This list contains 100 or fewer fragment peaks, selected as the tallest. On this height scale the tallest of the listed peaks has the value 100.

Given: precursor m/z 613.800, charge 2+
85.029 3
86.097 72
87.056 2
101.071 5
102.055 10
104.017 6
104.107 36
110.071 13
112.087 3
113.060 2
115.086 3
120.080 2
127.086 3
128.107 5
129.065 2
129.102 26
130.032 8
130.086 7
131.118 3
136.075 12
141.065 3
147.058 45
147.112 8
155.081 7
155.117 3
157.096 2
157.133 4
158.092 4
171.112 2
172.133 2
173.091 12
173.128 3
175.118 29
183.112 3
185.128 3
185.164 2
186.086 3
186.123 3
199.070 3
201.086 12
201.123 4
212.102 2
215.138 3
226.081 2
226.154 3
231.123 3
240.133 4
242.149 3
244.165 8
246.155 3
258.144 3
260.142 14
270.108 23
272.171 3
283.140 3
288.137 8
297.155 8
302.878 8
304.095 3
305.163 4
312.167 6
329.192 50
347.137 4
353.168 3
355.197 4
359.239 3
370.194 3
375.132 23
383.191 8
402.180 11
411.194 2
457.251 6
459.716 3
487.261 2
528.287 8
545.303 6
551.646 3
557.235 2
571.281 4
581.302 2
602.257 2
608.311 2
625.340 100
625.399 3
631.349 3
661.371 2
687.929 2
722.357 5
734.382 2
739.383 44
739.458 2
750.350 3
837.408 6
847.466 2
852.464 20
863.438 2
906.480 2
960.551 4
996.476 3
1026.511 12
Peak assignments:
- y6, 625.340
- Imm-L/I, 86.097
- y3, 329.192
- y7, 739.383
- y1, 175.118
- b3, 375.132
- y8, 852.464
- internal-C(+71.04)L-CO, 260.142
- a2, 173.091
- b2, 201.086
- y9, 1026.511
- internal-C(+71.04)LN, 402.180
- Imm-E, 102.055
- internal-PAQ, 297.155
- internal-C(+71.04)L, 288.137
- y5, 528.287
- internal-PG, 155.081
- y3-NH3, 312.167
- y4, 457.251
- Imm-Q, 101.071
- y7-NH3, 722.357
- y1-NH3, 158.092
- a3, 347.137
- y7++, 370.194
- internal-EC(+71.04), 304.095
- internal-PG-CO, 127.086
- Imm-R-NH3, 112.087
- internal-NPA, 283.140
- y6-NH3, 608.311
- internal-NPAQ, 411.194
- Imm-N, 87.056
- internal-NP, 212.102
- b5, 602.257
Best hit: AEC(+71.04)LNPAQPGR, highly likely
Modified residues: propionamide on C3
Formula: C50H83N17O17S
Bonds covered: 8 of 10
Source protein: Nidogen-1 (Nid1, P10493)
Protein positions: 1131-1141
Species: Mus musculus

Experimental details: Material from Mus musculus was analysed. Conditions of this sample: genotype: wild type; treatment: anti-MCCA antibody pull-down. Protein digestion was performed with trypsin. The peptide ions were fragmented by HCD; the mass spectrometer was Q Exactive.